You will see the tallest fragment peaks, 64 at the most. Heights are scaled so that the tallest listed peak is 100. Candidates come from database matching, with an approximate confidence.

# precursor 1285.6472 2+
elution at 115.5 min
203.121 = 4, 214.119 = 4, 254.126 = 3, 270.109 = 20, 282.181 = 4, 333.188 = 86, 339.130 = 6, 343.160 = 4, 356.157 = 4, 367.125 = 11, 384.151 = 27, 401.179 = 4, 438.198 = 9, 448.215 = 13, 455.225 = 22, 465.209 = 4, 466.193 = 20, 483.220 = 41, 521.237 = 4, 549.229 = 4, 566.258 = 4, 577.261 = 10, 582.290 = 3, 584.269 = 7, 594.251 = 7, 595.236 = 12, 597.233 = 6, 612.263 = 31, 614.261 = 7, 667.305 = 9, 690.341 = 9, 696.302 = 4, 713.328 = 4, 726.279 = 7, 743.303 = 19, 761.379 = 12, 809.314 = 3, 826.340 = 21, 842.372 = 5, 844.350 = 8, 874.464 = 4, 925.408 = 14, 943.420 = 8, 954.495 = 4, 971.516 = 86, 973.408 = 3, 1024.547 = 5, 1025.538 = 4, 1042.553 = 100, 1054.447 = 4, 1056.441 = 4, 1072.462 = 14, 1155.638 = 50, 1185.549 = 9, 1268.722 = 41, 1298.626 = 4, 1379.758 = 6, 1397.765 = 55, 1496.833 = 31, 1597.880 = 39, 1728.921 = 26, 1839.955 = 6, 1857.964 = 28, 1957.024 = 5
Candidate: VMPGDNVEMTVELIAPIAIEDGTR
Reliability: 99%
Formula: C110H184N28O38S2
Calculated mass: 2569.2768 Da
Precursor error: +1.2 ppm
Matched intensity: 76%
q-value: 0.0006
Protein match: Elongation factor Tu (tuf, P64028)
Organism: Staphylococcus aureus
Residues the ladder does not order: V1-N6, G22-R24
Interpreted peaks: 203.121 -> a(2)+, 214.119 -> internal NV, 270.109 -> internal PGD, 282.181 -> internal IAP, 333.188 -> y(3)+, 343.160 -> internal NVE, 384.151 -> internal PGDN, 448.215 -> y(4)+, 483.220 -> internal PGDNV, 577.261 -> y(5)+, 597.233 -> b(6)-NH3+, 612.263 -> internal PGDNVE, 614.261 -> b(6)+, 690.341 -> y(6)+, 696.302 -> b(7)-NH3+, 713.328 -> b(7)+, 761.379 -> y(7)+, 842.372 -> b(8)+, 874.464 -> y(8)+, 954.495 -> y(9)-NH3+, 971.516 -> y(9)+, 973.408 -> b(9)+, 1024.547 -> y(10)-H2O+, 1042.553 -> y(10)+, 1056.441 -> b(10)-H2O+, 1155.638 -> y(11)+, 1268.722 -> y(12)+, 1379.758 -> y(13)-H2O+, 1397.765 -> y(13)+, 1496.833 -> y(14)+, 1597.880 -> y(15)+, 1728.921 -> y(16)+, 1839.955 -> y(17)-H2O+, 1857.964 -> y(17)+, 1957.024 -> y(18)+

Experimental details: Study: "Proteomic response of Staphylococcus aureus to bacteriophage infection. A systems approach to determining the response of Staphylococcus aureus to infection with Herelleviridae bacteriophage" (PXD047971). Organism: Staphylococcus aureus. Sample conditions: strain: SA191REV (sequence type 239); material: cells; medium: LB. The digestion used trypsin. The peptides were measured on Q Exactive HF.